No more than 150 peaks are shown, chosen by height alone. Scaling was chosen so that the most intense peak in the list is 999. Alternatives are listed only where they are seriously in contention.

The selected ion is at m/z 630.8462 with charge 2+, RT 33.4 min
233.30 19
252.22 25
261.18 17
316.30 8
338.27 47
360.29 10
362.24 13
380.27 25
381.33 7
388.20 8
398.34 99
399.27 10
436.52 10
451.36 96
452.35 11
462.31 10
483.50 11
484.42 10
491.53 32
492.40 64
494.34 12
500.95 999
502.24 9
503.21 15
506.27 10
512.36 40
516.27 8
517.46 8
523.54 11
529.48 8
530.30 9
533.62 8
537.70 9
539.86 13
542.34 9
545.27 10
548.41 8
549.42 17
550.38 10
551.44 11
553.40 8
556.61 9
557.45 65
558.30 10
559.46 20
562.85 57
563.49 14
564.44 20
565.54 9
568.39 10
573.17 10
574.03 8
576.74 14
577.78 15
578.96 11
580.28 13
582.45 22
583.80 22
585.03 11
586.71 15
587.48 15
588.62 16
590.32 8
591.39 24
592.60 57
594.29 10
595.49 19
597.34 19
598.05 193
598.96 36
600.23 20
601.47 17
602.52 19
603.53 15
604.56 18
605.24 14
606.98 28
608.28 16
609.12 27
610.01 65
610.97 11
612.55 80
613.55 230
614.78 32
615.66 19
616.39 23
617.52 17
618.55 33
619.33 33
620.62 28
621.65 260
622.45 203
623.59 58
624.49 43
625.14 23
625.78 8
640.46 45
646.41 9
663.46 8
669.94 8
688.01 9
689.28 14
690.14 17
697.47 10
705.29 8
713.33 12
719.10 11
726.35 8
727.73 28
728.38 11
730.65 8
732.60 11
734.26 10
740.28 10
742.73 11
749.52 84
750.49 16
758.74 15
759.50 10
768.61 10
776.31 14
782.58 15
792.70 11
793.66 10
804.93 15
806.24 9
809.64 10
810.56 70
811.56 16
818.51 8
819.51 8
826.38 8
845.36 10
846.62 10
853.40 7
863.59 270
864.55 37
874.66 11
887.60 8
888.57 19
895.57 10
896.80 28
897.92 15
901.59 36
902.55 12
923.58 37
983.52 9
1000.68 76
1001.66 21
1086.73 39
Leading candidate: FLHNQGIIYR
Assignment confidence: 0.99
Lower-ranked matches: none found
Elemental formula: C59H89N17O14; Calculated monoisotopic mass: 1259.6775 Da; Bonds covered: 9 of 9; Protein match: Protein kinase C gamma type (Prkcg, P63318); Protein's organism: Mus musculus; Observed mass: 1259.678 Da; Order taken from the database: none
Labelled peaks: y8++ 500.95, y7 863.59, b3 398.34, y3 451.36, y6 749.52, y8 1000.68, b7 810.56, y9++ 557.45, y2 338.27, b5 640.46, b4 512.36, b9 1086.73, y7 isotope 864.55, b8 923.58, b3-H2O 380.27, y8 isotope 1001.66, y4 564.44, y6 isotope 750.49, b7 isotope 811.56, y3 isotope 452.35, b3 isotope 399.27, y4 isotope 565.54, b3-H2O isotope 381.33

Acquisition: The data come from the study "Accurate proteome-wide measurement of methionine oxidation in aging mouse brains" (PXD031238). The sample analysed here came from Mus musculus. Protease used: trypsin. MS/MS on Orbitrap Fusion Lumos, fragmentation by CID. Low-resolution MS/MS; allow 0.5 m/z on fragment masses.